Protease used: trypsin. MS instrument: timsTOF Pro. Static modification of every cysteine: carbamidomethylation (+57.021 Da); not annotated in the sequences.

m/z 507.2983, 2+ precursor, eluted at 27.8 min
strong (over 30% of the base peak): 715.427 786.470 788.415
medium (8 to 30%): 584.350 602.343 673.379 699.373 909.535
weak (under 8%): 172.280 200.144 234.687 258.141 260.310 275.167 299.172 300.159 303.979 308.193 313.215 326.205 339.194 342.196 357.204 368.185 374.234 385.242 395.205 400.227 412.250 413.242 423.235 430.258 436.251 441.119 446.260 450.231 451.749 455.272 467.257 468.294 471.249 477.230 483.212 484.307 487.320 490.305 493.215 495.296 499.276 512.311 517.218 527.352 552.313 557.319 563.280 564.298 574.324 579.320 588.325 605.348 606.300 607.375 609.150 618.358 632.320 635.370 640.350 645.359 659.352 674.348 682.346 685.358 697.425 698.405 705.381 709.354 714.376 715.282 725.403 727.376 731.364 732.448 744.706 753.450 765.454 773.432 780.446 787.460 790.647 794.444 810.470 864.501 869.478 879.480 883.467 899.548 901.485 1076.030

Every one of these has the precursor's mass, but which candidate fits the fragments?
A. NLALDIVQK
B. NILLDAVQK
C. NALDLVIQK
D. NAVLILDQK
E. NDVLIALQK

The peptide is NLALDIVQK (A). Matched b and y ion counts: 9 for A, 5 for B, 5 for C, 2 for D and 2 for E.

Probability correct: 99%
Fragment annotation:
m/z 275.167: y2 +QK
m/z 374.234: y3 +V
m/z 487.320: y4 +I
m/z 602.343: y5 +D
m/z 715.427: y6 +L
m/z 786.470: y7 +A
m/z 899.548: y8 +L
m/z 299.172: b3 +NLA
m/z 412.250: b4 +L
m/z 640.350: b6 +DI
m/z 258.141: y2-NH3
m/z 357.204: y3-NH3
m/z 697.425: y6-H2O
m/z 698.405: y6-NH3
m/z 342.196: LDI internal